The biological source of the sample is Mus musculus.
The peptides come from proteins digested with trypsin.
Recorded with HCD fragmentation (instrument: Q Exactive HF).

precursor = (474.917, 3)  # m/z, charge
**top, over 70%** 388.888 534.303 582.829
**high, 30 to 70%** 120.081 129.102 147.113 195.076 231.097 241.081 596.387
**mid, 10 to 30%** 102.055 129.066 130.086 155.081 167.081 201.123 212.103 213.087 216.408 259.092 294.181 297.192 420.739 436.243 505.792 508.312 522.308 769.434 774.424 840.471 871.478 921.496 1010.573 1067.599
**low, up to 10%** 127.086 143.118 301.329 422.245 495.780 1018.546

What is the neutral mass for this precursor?
By the relation M = (m/z − 1.00728) × 3, M is 1421.729 Da.

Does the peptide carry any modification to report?
Modifications to report: none.

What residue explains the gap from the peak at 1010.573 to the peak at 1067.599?
A gap of 57.026 fits glycine (G), residue mass 57.021.

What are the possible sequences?
EEPGGLATRFAFK (99%)

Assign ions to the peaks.
ion	m/z
y1	147.113
y2	294.181
y6	769.434
y7	840.471
y7++	420.739
y9	1010.573
y9++	505.792
y10	1067.599
y10++	534.303
y11++	582.829
y11+++	388.888
b2	259.092
y1-H2O	129.102
y1-NH3	130.086
b2-H2O	241.081
a1	102.055
a2	231.097
int. PG-CO	127.086
int. PG	155.081
int. PGG	212.103
Imm-F	120.081